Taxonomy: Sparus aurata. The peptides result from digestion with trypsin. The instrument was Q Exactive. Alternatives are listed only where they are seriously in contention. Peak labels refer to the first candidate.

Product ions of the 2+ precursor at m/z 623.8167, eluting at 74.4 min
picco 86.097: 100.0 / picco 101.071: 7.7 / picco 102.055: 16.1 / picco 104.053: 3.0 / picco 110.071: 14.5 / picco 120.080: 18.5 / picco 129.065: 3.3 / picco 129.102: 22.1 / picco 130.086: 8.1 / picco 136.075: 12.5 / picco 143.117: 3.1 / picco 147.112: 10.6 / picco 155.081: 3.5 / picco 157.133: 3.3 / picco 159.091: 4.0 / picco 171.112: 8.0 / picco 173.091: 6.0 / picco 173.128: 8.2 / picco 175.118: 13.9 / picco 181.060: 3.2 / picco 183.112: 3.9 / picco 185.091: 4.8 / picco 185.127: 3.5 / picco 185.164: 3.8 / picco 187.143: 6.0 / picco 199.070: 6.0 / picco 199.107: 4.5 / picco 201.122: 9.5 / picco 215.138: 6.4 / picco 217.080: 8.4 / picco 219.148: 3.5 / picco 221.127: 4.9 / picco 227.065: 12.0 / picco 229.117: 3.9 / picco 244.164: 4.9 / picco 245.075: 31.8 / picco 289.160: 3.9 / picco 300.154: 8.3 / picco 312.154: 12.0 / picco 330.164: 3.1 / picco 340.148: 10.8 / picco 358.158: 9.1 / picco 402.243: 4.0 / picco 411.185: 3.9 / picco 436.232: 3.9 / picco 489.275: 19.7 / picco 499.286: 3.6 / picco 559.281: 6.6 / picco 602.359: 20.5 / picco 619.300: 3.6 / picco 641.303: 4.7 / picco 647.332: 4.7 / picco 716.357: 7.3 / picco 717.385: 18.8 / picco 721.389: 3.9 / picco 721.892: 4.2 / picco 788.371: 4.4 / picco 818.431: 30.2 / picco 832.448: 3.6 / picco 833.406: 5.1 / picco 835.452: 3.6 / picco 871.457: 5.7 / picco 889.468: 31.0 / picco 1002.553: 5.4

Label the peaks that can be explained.
* 175.12 = y1
* 289.16 = y2
* 402.24 = y3
* 489.28 = y4
* 602.36 = y5
* 717.39 = y6
* 818.43 = y7
* 889.47 = y8
* 1002.55 = y9
* 245.08 = b2
* 358.16 = b3
* 871.46 = y8-H2O
* 436.23 = y8-H2O++
* 227.07 = b2-H2O
* 340.15 = b3-H2O
* 411.19 = b4-H2O
* 102.06 = a1
* 217.08 = a2
* 330.16 = a3
* 155.08 = int. AT-H2O
* 157.13 = int. IA-CO
* 173.09 = int. AT
* 173.13 = int. IS-CO
* 183.11 = int. IS-H2O
* 185.13 = int. IA
* 201.12 = int. IS
* 229.12 = int. DI
* 300.15 = int. DIA
* 86.10 = L/I immonium

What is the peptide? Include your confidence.
EDIATDISLNR 99%

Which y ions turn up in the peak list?
y1, y2, y3, y4, y5, y6, y7, y8 and y9.

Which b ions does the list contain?
b2 and b3.